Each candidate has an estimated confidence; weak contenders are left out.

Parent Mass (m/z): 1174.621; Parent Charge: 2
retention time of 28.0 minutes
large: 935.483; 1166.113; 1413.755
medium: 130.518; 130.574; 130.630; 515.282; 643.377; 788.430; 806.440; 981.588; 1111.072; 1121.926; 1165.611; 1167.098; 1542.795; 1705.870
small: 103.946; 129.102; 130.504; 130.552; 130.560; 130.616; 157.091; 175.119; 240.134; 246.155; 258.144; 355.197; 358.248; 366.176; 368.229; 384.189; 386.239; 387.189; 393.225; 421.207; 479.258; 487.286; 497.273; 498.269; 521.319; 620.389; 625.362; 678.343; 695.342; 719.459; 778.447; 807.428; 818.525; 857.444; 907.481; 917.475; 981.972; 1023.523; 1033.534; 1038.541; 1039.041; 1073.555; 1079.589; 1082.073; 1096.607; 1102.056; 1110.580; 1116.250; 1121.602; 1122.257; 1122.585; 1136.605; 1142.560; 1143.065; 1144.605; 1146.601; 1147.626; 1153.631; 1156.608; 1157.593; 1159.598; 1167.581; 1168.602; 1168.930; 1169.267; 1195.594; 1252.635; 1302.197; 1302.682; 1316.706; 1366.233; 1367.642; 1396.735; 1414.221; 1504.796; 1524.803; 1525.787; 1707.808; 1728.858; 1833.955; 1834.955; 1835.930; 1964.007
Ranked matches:
1. KGSLEKYEPYGDYVVVKFAR	99%
Modifications: none
Molecular formula: C110H166N26O31
Monoisotopic mass: 2347.2212 Da
Explained intensity: 70%
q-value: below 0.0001
Precursor neutral mass: 2347.227 Da
Stretches of unproven order: none
Peak annotations: y(1)+ (175.119), EK-H2O internal (240.134), y(2)+ (246.155), EK internal (258.144), b(4)-H2O+ (368.229), b(4)+ (386.239), GSLE internal (387.189), y(3)+ (393.225), EKY internal (421.207), a(5)+ (487.286), b(5)-H2O+ (497.273), b(5)+ (515.282), y(4)+ (521.319), y(5)+ (620.389), b(6)-H2O+ (625.362), b(6)+ (643.377), y(6)+ (719.459), a(7)+ (778.447), b(7)-H2O+ (788.430), b(7)+ (806.440), y(7)+ (818.525), y(15)++ (917.475), b(8)+ (935.483), y(8)+ (981.588), y(17)++ (1038.541), y(17)++ isotope (1039.041), y(18)-NH3++ (1073.555), y(9)-NH3+ (1079.589), y(18)++ (1082.073), y(9)+ (1096.607), y(19)-NH3++ (1102.056), y(19)++ (1110.580), y(19)++ isotope (1111.072), y(10)-NH3+ (1136.605), y(10)+ (1153.631), precursor-H2O++ (1165.611), precursor-NH3++ (1166.113), b(10)+ (1195.594), b(11)+ (1252.635), y(11)+ (1316.706), b(12)+ (1367.642), y(12)-NH3+ (1396.735), y(12)+ (1413.755), y(13)-H2O+ (1524.803), y(13)-NH3+ (1525.787), y(13)+ (1542.795), y(14)+ (1705.870), b(15)+ (1728.858), y(15)+ (1833.955), y(15)+ isotope (1834.955)

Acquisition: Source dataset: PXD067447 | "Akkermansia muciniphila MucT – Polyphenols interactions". The sample was prepared from Akkermansia muciniphila ATCC BAA-835. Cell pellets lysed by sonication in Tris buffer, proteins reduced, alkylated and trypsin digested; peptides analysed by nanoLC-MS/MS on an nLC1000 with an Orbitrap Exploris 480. The sample: strain: MucT (ATCC BAA-835); material: cells; medium: basal medium; treatment: vehicle control; time: 21 h. Cleavage enzyme: trypsin. Instrument = Orbitrap Exploris 480; fragmentation = HCD.